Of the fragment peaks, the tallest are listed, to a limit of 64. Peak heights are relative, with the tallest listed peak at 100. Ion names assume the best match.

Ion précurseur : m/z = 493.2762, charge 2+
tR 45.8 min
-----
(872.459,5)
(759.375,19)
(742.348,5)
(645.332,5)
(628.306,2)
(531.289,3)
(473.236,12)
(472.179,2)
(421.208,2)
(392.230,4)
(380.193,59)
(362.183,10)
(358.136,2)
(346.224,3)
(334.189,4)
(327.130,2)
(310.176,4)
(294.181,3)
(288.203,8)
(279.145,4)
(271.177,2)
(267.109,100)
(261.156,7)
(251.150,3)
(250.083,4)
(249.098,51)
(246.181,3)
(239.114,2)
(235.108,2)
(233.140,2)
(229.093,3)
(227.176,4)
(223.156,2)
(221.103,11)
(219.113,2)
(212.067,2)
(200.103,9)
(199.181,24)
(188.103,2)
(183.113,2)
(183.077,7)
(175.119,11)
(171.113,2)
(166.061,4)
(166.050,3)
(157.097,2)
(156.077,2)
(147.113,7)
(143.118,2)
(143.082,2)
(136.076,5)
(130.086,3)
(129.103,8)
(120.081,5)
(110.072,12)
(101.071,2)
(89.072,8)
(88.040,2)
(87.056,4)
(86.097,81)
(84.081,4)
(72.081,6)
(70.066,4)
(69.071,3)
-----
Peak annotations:
ion	m/z
y1 +R	175.119
y2 +I	288.203
y4 +NE	531.289
y5 +N	645.332
y6 +N	759.375
y6 2+	380.193
y7 +L	872.459
b2 +IL	227.176
y2-NH3	271.177
y5-NH3	628.306
y6-NH3	742.348
a2	199.181
int NNE	358.136
int NNNE	472.179
immonium L/I	86.097
immonium N	87.056
ID: ILNNNEIR
Reliability: 0.99
Modified residues: none | Explained intensity: 41% | Bonds covered: 6 of 7 | Neutral mass: 984.538 Da | Residues the ladder does not order: N5-E6

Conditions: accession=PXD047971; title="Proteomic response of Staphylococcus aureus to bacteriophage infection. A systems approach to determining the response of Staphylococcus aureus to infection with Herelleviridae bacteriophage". Organism(s): Staphylococcus aureus. Recorded for this sample: strain: SA191REV (sequence type 239); material: cells; medium: LB. Protease used: trypsin. MS instrument: Q Exactive HF.